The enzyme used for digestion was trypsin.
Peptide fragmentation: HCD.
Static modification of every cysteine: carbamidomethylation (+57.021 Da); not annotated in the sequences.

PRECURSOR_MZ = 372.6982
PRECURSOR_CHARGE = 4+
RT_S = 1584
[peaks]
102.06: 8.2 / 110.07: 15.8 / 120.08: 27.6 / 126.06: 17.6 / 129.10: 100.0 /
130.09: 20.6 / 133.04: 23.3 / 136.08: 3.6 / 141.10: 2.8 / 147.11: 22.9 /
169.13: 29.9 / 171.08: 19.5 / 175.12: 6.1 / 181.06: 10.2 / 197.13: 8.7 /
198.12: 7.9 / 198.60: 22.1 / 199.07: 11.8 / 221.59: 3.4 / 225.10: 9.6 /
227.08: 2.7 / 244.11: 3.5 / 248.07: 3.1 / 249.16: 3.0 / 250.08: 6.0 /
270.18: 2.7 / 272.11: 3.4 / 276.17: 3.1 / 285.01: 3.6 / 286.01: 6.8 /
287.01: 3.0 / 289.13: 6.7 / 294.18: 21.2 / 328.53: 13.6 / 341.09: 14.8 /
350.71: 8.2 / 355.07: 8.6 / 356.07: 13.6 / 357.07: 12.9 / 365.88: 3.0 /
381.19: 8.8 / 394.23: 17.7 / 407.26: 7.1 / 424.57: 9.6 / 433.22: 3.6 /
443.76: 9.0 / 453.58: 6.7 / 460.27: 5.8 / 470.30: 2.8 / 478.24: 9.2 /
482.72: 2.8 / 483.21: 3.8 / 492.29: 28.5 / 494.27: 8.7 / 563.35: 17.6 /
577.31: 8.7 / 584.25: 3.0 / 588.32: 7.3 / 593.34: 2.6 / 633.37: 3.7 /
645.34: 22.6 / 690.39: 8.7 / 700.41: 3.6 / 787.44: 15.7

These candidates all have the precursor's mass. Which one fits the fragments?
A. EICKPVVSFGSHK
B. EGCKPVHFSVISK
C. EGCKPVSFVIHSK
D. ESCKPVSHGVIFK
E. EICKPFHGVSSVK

The answer is D, ESCKPVSHGVIFK. Number of matched b and y ions: 2 for A, 3 for B, 2 for C, 13 for D and 2 for E.

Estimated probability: 0.99
Peaks accounted for: 102.06 a(1) | 110.07 H immonium | 120.08 F immonium | 129.10 y(1)-H2O | 130.09 y(1)-NH3 | 133.04 C(cam) immonium | 147.11 y(1) | 199.07 b(2)-H2O | 270.18 internal GVI | 276.17 y(2)-H2O | 294.18 y(2) | 328.53 y(9) 3+ | 350.71 y(6) 2+ | 381.19 internal VSHG | 394.23 y(7) 2+ | 407.26 y(3) | 424.57 y(11) 3+ | 443.76 y(8) 2+ | 453.58 y(12) 3+ | 478.24 internal PVSHG | 482.72 b(9)-H2O 2+ | 483.21 b(9)-NH3 2+ | 492.29 y(9) 2+ | 563.35 y(5) | 577.31 internal PVSHGV | 584.25 b(5)-H2O | 700.41 y(6) | 787.44 y(7)